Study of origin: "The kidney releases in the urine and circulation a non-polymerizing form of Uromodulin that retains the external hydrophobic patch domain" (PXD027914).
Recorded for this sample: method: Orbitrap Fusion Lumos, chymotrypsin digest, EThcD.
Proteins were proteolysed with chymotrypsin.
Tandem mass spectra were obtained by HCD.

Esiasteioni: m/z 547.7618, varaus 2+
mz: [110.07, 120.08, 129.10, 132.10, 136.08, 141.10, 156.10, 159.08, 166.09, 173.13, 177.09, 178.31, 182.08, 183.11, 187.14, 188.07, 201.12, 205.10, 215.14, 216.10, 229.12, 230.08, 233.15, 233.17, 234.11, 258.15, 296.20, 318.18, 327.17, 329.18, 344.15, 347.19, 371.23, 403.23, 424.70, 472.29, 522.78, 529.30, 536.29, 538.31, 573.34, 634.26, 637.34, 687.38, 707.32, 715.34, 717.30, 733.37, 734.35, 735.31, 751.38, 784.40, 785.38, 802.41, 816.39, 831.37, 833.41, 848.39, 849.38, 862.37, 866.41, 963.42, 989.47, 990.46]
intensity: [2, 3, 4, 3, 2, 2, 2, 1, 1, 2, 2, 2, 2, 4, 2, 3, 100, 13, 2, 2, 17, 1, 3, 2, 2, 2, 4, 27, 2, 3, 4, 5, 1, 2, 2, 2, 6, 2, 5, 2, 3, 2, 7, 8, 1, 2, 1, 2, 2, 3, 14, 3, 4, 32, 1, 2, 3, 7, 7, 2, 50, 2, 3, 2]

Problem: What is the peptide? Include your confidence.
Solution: DIDNTRM[+15.9949]TL
Probability correct: 99%

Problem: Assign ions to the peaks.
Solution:
| m/z | ion |
|---|---|
| 132.10 | y(1) |
| 233.15 | y(2) |
| 536.29 | y(4) |
| 637.34 | y(5) |
| 751.38 | y(6) |
| 866.41 | y(7) |
| 229.12 | b(2) |
| 344.15 | b(3) |
| 715.34 | b(6) |
| 862.37 | b(7) |
| 963.42 | b(8) |
| 215.14 | y(2)-H2O |
| 472.29 | y(4)-CH4SO |
| 573.34 | y(5)-CH4SO |
| 687.38 | y(6)-CH4SO |
| 733.37 | y(6)-H2O |
| 734.35 | y(6)-NH3 |
| 802.41 | y(7)-CH4SO |
| 848.39 | y(7)-H2O |
| 849.38 | y(7)-NH3 |
| 424.70 | y(7)-H2O^2 |
| 201.12 | a(2) |
| 216.10 | internal-NT |
| 230.08 | internal-DN |

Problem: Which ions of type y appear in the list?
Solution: y1, y2, y4, y5, y6 and y7.